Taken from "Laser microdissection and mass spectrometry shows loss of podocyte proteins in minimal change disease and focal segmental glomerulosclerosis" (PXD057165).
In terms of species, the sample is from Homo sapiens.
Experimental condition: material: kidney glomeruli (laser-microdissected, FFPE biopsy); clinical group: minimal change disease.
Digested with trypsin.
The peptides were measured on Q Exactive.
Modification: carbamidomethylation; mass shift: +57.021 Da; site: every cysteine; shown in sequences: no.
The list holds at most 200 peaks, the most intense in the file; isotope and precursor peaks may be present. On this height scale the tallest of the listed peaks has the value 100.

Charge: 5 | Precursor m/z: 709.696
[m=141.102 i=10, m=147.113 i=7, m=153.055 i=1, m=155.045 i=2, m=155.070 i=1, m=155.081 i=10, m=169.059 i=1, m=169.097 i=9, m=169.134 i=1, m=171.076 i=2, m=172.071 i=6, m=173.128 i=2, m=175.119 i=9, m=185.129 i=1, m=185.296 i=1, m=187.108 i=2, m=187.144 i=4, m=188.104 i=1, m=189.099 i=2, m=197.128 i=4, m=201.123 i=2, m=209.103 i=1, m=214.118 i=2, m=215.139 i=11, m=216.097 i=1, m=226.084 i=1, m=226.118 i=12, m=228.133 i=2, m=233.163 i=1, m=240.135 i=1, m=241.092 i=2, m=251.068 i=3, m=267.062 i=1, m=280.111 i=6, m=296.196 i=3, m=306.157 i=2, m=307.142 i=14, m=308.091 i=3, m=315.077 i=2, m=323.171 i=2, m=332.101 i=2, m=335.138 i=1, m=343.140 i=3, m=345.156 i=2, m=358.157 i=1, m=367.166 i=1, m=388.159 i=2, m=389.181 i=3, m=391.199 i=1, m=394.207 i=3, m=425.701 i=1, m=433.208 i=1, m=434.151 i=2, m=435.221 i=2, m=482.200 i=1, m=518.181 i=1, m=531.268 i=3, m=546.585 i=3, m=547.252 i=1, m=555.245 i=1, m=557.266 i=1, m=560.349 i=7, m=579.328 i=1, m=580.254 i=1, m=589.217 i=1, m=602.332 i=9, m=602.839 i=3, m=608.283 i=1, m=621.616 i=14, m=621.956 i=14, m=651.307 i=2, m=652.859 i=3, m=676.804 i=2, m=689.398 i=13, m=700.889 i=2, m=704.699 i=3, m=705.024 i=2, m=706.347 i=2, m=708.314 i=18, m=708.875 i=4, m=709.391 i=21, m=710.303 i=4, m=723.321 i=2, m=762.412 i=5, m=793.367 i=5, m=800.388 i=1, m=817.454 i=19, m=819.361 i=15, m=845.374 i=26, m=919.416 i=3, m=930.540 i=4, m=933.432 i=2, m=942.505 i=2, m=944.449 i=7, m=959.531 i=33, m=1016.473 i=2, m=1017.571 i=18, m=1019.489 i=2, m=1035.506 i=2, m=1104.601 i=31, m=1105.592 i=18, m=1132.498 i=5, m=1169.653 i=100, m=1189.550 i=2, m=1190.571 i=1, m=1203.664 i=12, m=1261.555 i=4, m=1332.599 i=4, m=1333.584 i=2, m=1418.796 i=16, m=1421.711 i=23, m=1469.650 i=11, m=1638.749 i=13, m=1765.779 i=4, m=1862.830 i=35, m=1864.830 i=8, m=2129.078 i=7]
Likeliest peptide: GNCFCYGHASECAPAPGAPAHAEGMVHGACICK [90%]
PTMs: only the fixed ones
Chemical formula: C146H218N46O46S6
Monoisotopic mass: 3543.4458 Da
Matched intensity: 27%
Bond coverage: 15 of 32
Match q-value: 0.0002
Protein match: Laminin subunit beta-2 (LAMB2, P55268)
Residues: 281-313
Organism: Homo sapiens
Observed mass: 3543.444 Da
Residues whose order the peaks leave open: G1-N2, F4-A15, G17-A18, P19-A20, G24-M25, H27-G28, C30-I31
Ions assigned:
147.113 y1
155.045 b2-NH3
172.071 b2
226.118 int. APG
240.135 int. APA
306.157 int. PAH
307.142 y2
315.077 b3-NH3
323.171 int. PAPG
332.101 b3
345.156 int. ACI
394.207 int. PAPGA
434.151 int. CIC
518.181 int. CYGH
531.268 int. PGAPAH
546.585 y15^3
580.254 y4
621.616 y18^3
621.956 y18^3 13C
651.307 y5
819.361 y15^2
845.374 y7
944.449 y8
1132.498 y10
1261.555 y11
1332.599 y12
1469.650 y13
1765.779 y17
1862.830 y18